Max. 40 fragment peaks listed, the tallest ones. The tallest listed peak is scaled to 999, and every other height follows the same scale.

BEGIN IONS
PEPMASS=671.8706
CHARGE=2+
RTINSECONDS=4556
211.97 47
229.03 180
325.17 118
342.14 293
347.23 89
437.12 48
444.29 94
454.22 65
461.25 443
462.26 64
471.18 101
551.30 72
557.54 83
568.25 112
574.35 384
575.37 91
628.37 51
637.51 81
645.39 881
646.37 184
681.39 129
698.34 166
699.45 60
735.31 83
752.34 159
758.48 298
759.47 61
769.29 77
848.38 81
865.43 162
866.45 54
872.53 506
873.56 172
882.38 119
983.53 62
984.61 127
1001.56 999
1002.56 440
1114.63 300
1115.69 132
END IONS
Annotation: 347.23: y3 | 461.25: y4 | 574.35: y5 | 645.39: y6 | 758.48: y7 | 872.53: y8 | 1001.56: y9 | 1114.63: y10 | 229.03: b2 | 342.14: b3 | 471.18: b4 | 698.34: b6 | 769.29: b7 | 882.38: b8 | 444.29: y4-NH3 | 628.37: y6-NH3 | 983.53: y9-H2O | 984.61: y9-NH3 | 211.97: b2-NH3 | 325.17: b3-NH3 | 454.22: b4-NH3 | 568.25: b5-NH3 | 681.39: b6-NH3 | 752.34: b7-NH3 | 865.43: b8-NH3 | 462.26: y4 13C | 575.37: y5 13C | 646.37: y6 13C | 699.45: b6 13C | 759.47: y7 13C | 866.45: b8-NH3 13C | 873.56: y8 13C | 1002.56: y9 13C | 1115.69: y10 13C
Best candidate: NNIENLAINSLK [99%]
Modified residues: none | Monoisotopic mass: 1341.7252 Da | Explained intensity: 94% | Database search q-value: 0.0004 | Protein match: transketolase (tktA, Q600M4) | Protein positions: 4-15 | Organism: Mesomycoplasma hyopneumoniae | Precursor neutral mass: 1341.727 Da | Order taken from the database: S10-K12

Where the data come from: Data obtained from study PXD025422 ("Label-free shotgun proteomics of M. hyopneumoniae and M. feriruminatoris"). Organisms in this study: Mesomycoplasma hyopneumoniae 232 and Mycoplasma feriruminatoris. Washed cell pellets lysed in urea or SDS (FASP) buffer, reduced, alkylated, digested with Lys-C then trypsin, C18 desalted; nanoLC C18 120 min gradient on LTQ-Orbitrap Velos Pro, positive DDA top-20 CID. Conditions of this sample: strain: 232; material: cells; medium: Hayflick medium without glucose with 0.5% sodium pyruvate; time: 48 h growth. The protease used was trypsin. Data were collected with CID fragmentation on LTQ Orbitrap Velos. Low-resolution MS/MS; allow 0.5 m/z on fragment masses.